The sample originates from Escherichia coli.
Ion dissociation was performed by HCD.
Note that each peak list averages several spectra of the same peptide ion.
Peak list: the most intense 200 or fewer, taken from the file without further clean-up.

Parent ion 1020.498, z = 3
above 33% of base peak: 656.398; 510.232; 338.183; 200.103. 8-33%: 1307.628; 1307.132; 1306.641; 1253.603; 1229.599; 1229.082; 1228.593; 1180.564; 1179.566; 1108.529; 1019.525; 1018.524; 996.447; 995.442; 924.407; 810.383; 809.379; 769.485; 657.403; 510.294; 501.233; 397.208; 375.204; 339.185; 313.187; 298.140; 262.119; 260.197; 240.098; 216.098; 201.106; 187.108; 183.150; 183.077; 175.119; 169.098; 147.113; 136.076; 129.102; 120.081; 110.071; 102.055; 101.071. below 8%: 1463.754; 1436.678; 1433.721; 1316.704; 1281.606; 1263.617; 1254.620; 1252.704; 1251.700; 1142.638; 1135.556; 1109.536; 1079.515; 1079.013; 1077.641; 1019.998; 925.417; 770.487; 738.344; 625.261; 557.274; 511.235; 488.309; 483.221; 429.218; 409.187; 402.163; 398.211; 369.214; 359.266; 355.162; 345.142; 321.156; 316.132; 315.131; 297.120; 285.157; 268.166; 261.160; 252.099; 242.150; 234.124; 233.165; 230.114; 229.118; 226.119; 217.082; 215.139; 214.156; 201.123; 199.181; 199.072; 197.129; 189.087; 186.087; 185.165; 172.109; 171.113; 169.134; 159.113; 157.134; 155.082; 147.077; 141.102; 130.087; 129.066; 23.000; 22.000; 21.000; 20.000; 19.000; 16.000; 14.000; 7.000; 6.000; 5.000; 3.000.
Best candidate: VSEQGVGELTASTPLQEQPIADALDGDYR
P(correct): 90%
Monoisotopic mass: 3058.4731 Da
Matched intensity: 36%
Backbone bonds with an ion: 11 of 28
Marked peaks:
101.071,imm(Q)
102.055,imm(E)
136.076,imm(Y)
159.113,a(2)
169.098,b(2)-H2O
175.119,y(1)
187.108,b(2)
285.157,internal QGV
297.120,internal EQG-H2O
298.140,b(3)-H2O
315.131,internal EQG
321.156,y(2)-NH3
338.183,y(2)
339.185,y(2) 13C
345.142,internal SEQ
355.162,internal EQP
397.208,internal PIAD
398.211,internal PIAD 13C
402.163,internal SEQG
483.221,b(5)-H2O
501.233,b(5)
510.232,y(4)
511.235,y(4) 13C
625.261,y(5)
738.344,y(6)
809.379,y(7)
810.383,y(7) 13C
924.407,y(8)
925.417,y(8) 13C
995.442,y(9)
996.447,y(9) 13C
1108.529,y(10)
1109.536,y(10) 13C